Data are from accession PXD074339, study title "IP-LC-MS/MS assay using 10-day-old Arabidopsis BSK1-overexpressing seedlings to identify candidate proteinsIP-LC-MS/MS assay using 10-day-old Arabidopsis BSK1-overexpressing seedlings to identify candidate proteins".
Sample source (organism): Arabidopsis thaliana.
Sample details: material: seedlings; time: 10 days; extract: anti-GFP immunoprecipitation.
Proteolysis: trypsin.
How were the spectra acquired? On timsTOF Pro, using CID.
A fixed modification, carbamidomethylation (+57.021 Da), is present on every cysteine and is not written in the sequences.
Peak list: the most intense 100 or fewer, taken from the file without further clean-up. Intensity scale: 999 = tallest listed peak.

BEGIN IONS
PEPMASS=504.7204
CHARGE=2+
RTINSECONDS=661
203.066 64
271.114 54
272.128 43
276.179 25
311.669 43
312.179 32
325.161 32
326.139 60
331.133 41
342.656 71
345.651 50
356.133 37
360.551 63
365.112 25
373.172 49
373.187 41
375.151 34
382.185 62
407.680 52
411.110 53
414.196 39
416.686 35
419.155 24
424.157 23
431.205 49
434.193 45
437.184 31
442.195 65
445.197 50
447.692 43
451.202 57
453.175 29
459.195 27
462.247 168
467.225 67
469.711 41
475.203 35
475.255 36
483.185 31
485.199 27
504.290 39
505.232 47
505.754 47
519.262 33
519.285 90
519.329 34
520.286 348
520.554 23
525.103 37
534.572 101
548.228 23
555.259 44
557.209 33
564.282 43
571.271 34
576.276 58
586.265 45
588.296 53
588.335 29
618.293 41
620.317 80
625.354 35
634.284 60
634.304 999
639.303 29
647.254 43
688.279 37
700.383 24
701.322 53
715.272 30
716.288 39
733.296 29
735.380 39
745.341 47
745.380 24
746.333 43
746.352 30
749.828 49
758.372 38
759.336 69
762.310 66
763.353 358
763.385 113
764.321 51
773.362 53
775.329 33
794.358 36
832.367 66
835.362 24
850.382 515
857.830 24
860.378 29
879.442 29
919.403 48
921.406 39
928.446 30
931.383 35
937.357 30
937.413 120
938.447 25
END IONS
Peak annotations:
y3+: 462.247
y4+: 519.262
y5+: 634.304
y6+: 763.353
y7+: 850.382
y8+: 937.413
b4+: 375.151
b7+: 733.296
y6-H2O+: 745.341
y6-H2O++: 373.172
y7-H2O+: 832.367
y7-H2O++: 416.686
y8-H2O+: 919.403
b7-H2O+: 715.272
Call: ASSEN(+0.98)GWTR
Estimated confidence: 98%
Mods: deamidation on N5
Molecular formula: C41H61N13O17
Theoretical neutral mass: 1007.4308 Da
Mass error: -4.5 ppm
Residues the ladder does not order: T8-R9